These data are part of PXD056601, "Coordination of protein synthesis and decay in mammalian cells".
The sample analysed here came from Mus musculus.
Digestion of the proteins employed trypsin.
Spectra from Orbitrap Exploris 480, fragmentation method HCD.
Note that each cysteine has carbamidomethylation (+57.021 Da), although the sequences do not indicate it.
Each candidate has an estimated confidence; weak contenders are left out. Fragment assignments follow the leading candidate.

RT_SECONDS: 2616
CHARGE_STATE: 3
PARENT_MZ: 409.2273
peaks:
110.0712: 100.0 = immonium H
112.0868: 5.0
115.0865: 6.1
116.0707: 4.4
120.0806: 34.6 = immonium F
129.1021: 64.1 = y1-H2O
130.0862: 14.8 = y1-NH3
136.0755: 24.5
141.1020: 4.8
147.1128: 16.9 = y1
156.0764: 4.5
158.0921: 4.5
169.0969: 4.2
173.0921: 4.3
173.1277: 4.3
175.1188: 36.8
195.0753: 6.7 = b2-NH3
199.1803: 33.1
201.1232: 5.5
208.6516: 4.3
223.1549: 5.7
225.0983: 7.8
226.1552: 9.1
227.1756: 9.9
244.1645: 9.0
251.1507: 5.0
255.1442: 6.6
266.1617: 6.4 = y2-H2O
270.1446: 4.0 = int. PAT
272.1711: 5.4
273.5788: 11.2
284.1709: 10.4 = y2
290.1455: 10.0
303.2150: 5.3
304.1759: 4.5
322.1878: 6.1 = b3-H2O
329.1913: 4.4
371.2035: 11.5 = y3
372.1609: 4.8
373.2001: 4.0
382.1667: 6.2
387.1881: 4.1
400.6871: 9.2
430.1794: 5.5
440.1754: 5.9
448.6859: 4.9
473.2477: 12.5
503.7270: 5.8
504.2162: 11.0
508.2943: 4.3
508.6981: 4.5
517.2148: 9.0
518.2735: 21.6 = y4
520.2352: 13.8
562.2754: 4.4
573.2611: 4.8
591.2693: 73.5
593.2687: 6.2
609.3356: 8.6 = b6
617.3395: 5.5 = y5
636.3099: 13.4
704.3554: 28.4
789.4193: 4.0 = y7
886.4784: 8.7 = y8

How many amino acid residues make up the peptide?
11 amino acid residues.

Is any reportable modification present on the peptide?
None to report.

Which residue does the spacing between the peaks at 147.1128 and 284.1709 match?
Observed difference: 137.0581. Matching residue: histidine (H). Residue mass: 137.0589.

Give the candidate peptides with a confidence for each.
NPKPATVFSHK, firm

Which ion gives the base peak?
The ion observed at m/z 110.0712 is immonium H. It represents the immonium ion of histidine.

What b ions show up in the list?
b6.

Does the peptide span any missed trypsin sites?
Zero missed sites.

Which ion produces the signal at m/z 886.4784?
You are looking at y8 at m/z 886.4784, which corresponds to the last 8 residues (PATVFSHK), charge 1+.